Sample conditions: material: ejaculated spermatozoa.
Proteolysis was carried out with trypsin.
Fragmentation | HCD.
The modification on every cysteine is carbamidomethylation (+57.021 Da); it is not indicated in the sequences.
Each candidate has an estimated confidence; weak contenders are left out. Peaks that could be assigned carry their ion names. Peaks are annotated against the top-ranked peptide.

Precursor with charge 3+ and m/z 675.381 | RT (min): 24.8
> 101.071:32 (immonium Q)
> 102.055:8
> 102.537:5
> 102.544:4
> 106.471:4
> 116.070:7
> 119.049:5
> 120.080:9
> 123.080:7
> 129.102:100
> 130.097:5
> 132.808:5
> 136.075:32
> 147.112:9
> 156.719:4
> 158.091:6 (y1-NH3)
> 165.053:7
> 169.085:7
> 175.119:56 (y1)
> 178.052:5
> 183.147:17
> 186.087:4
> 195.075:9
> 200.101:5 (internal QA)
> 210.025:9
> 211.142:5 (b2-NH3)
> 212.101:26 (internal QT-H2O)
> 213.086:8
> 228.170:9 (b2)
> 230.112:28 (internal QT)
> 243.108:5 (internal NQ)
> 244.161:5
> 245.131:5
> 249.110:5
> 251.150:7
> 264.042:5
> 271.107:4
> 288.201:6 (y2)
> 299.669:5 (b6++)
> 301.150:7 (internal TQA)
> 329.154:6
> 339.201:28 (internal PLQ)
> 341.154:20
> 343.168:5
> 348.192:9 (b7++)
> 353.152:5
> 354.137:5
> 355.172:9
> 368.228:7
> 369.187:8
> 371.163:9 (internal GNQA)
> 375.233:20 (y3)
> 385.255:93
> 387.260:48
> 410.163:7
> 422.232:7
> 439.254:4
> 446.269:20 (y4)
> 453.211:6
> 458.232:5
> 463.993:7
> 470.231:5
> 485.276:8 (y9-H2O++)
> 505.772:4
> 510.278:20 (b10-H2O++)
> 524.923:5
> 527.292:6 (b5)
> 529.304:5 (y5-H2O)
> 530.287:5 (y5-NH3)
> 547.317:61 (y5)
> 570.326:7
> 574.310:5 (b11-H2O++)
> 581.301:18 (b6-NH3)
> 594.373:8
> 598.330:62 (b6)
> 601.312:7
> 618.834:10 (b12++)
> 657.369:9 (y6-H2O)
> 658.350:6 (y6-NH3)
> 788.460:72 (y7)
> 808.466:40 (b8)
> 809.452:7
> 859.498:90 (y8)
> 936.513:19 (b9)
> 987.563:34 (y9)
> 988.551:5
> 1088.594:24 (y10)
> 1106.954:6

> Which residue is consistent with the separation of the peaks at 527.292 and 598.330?
Delta = 71.038; match: alanine (A) (residue mass 71.037).

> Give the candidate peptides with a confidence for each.
KVGNQAPLQTQALQTASLR (secure)

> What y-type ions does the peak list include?
y1, y2, y3, y4, y5, y7, y8, y9 and y10.